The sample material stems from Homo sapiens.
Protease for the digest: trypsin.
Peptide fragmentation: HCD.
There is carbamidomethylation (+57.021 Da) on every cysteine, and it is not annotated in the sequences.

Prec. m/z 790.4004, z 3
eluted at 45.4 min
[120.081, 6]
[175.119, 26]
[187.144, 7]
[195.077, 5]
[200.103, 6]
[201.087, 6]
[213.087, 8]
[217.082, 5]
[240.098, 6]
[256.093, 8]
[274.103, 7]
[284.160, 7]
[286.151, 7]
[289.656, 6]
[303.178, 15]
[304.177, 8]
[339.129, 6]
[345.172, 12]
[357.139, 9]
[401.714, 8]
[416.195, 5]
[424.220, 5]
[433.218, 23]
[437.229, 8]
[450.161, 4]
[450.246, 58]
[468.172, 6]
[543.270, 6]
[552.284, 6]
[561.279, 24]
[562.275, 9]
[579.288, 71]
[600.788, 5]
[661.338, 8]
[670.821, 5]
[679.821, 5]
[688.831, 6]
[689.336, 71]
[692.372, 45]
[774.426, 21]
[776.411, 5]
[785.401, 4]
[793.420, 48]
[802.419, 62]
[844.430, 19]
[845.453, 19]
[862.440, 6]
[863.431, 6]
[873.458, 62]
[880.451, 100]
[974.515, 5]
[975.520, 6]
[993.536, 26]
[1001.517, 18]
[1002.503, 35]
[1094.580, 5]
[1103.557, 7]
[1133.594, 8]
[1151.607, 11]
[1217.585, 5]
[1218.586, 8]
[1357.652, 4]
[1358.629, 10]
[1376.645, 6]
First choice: RFEQQLAQTDGTLSTLEFQR isolated at M+1, 75%; alternatively RFEQQLAQ(+0.98)TDGTLSTLEFQR, 15%
Organism: Homo sapiens
Measured neutral mass: 2368.179 Da (M+1 peak)
What each peak is, assuming the first: 175.119 = y1+, 303.178 = y2+, 450.246 = y3+, 579.288 = y4+, 692.372 = y5+, 793.420 = y6+, 880.451 = y7+, 993.536 = y8+, 1094.580 = y9+, 1151.607 = y10+, 304.177 = b2+, 433.218 = b3+, 561.279 = b4+, 689.336 = b5+, 345.172 = b5++, 802.419 = b6+, 401.714 = b6++, 873.458 = b7+, 437.229 = b7++, 1001.517 = b8+, 1217.585 = b10+, 286.151 = y2-NH3+, 862.440 = y7-H2O+, 863.431 = y7-NH3+, 975.520 = y8-H2O+, 1133.594 = y10-H2O+, 416.195 = b3-NH3+, 543.270 = b4-H2O+, 785.401 = b6-NH3+, 600.788 = b10-NH3++, 1357.652 = b12-H2O+, 1358.629 = b12-NH3+, 679.821 = b12-NH3++, 661.338 = a5+, 774.426 = a6+, 200.103 = AQ internal, 217.082 = TD internal, 256.093 = TDG-H2O internal, 274.103 = TDG internal, 120.081 = Imm-F, 1218.586 = b10+ isotope